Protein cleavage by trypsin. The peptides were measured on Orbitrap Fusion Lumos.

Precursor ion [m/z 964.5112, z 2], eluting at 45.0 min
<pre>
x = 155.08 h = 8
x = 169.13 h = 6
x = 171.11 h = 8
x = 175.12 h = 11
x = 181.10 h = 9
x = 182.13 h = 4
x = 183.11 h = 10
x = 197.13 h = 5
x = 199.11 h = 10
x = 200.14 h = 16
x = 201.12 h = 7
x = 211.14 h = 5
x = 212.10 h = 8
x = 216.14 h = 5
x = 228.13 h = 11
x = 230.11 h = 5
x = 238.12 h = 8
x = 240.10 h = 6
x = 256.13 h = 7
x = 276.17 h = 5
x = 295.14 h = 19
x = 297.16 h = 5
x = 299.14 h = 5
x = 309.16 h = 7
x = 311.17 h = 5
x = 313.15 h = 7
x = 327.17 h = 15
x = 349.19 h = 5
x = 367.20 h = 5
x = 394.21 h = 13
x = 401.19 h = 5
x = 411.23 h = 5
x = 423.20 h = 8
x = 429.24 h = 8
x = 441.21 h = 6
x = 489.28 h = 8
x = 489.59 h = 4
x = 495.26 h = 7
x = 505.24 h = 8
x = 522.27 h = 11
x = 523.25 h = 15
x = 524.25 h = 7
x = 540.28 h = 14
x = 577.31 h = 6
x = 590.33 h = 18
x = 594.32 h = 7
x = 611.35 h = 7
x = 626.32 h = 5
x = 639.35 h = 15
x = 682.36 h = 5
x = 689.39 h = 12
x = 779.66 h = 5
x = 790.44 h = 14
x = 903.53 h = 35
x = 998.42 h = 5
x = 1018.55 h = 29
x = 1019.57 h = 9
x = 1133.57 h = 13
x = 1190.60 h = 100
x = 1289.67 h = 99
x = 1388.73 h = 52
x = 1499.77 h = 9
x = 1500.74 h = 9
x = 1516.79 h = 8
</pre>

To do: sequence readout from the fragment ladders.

Precursor: m/z 964.5112; charge: 2+; neutral mass: 1927.008 Da.

y series, read from the C-terminus, beginning at water plus a proton (19.018):
y1 175.12: +156.10 = R
y2 276.17: +101.05 = T
y4 489.28: +213.11 = a gap that may be G + R, or N + V (this step gives no order)
y5 590.33: +101.05 = T
y6 689.39: +99.06 = V
y7 790.44: +101.05 = T
y8 903.53: +113.09 = L/I
y9 1018.55: +115.02 = D
y10 1133.57: +115.02 = D
y11 1190.60: +57.03 = G
y12 1289.67: +99.07 = V
y13 1388.73: +99.06 = V
y14 1516.79: +128.06 = Q
Step from the final y ion to the whole peptide (MH+): 411.23 = a stretch of undetermined residues

b ladder, read from the N-terminal end, beginning with a proton (1.007):
b(n) 311.17: +310.16 = a stretch of undetermined residues
b(n) 540.28: +229.11 = a gap that may be Q + T (this step gives no order)
b(n) 639.35: +99.07 = V

The complement of y 1516.79 lies 101.06 from b 311.17: T

Sequence with mass gaps: [310.16 Da]TQVVGDDLTVT[213.11 Da]TR. L = Leu or Ile.

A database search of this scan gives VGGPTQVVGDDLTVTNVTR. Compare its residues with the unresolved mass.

310.16 = VGGP (calculated 310.164)
213.11 = NV (calculated 213.111)
The whole peptide comes to 1927.001 Da, against 1927.008 measured.

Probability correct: 99%
Ions assigned: [(1190.60, "y11"), (1289.67, "y12"), (1388.73, "y13"), (903.53, "y8"), (1018.55, "y9"), (590.33, "y5"), (200.14, "int(QV-28)"), (327.17, "int(PTQ)"), (523.25, "b6-17"), (639.35, "b7"), (790.44, "y7"), (540.28, "b6"), (1133.57, "y10"), (394.21, "b5-18"), (689.39, "y6"), (228.13, "int(QV)"), (522.27, "b6-18"), (175.12, "y1"), (183.11, "int(TV-18)"), (199.11, "int(PT)"), (1499.77, "y14-17"), (181.10, "int(PT-18)"), (155.08, "int(GP)"), (489.28, "y4"), (171.11, "int(PT-28)"), (238.12, "int(GPT-18)"), (1516.79, "y14"), (212.10, "int(GGP)"), (201.12, "int(TV)"), (313.15, "int(GGPT)"), (256.13, "int(GPT)"), (611.35, "a7"), (230.11, "int(TQ)"), (276.17, "y2"), (311.17, "b4")]